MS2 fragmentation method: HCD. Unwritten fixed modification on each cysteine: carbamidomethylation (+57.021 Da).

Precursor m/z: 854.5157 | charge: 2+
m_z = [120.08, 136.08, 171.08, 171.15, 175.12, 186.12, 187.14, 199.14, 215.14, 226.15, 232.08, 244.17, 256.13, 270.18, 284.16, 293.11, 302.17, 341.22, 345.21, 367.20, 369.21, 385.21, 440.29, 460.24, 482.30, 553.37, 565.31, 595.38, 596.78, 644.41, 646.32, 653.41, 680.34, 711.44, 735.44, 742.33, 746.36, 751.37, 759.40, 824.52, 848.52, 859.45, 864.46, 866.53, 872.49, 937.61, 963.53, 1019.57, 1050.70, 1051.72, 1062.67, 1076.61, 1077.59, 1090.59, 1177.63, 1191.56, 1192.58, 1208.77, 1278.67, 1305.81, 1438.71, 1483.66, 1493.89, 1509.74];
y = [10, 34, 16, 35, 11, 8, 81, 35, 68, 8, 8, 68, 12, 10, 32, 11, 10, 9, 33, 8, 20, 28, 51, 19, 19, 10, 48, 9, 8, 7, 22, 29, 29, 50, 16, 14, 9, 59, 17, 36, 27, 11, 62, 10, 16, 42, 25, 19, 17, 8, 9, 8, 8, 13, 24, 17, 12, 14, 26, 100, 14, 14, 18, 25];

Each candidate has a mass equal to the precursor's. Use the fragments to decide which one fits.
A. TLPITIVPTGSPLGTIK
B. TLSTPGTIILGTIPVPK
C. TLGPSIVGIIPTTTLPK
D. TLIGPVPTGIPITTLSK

B

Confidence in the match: near certain
Ions assigned: 244.17 y2 | 440.29 y4 | 553.37 y5 | 711.44 y7 | 824.52 y8 | 937.61 y9 | 1050.70 y10 | 1208.77 y12 | 1305.81 y13 | 653.41 y13^2 | 1493.89 y15 | 215.14 b2 | 302.17 b3 | 226.15 y2-H2O | 644.41 y13-H2O^2 | 284.16 b3-H2O | 385.21 b4-H2O | 187.14 a2 | 256.13 TPG internal | 369.21 PGTI internal | 482.30 PGTII internal | 595.38 PGTIIL internal
Probable second peptide in the scan: YGLFQHICTAYELVLADGSFVR (3+), giving 175.12 y1 | 565.31 y5 | 680.34 y6 | 746.36 b6 | 751.37 y7 | 859.45 b7 | 864.46 y8 | 963.53 y9 | 1076.61 y10 | 1191.56 b10 | 1483.66 b12